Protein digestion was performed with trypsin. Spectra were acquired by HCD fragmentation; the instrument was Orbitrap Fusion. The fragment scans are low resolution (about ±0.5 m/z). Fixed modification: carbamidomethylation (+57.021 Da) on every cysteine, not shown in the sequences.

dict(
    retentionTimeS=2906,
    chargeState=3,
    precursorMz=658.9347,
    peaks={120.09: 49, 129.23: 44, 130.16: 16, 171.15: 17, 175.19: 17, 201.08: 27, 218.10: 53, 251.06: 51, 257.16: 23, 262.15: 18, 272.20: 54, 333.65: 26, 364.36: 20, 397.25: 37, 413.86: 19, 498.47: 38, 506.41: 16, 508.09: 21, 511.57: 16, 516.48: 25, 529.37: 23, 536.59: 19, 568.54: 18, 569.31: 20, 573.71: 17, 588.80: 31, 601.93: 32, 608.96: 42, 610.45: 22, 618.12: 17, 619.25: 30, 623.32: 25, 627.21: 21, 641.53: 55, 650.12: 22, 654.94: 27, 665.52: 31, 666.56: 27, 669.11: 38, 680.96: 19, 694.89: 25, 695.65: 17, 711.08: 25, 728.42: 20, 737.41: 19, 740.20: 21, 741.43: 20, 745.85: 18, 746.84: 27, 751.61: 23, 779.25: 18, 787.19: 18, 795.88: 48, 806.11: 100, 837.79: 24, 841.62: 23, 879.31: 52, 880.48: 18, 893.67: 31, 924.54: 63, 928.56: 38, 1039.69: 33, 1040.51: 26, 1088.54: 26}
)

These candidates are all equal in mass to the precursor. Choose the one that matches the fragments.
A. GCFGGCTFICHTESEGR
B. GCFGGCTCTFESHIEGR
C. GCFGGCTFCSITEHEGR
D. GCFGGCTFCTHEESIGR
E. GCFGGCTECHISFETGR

C
Matched b and y fragment ions: 8 for A, 9 for B, 14 for C, 10 for D and 9 for E.

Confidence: confident
Interpreted peaks: 806.11 y14^2; 218.10 b2; 879.31 y15^2; 120.09 immonium F; 669.11 y11^2; 498.47 y4; 928.56 y8; 1088.54 y9; 841.62 y7; 627.21 y5; 728.42 y6; 175.19 y1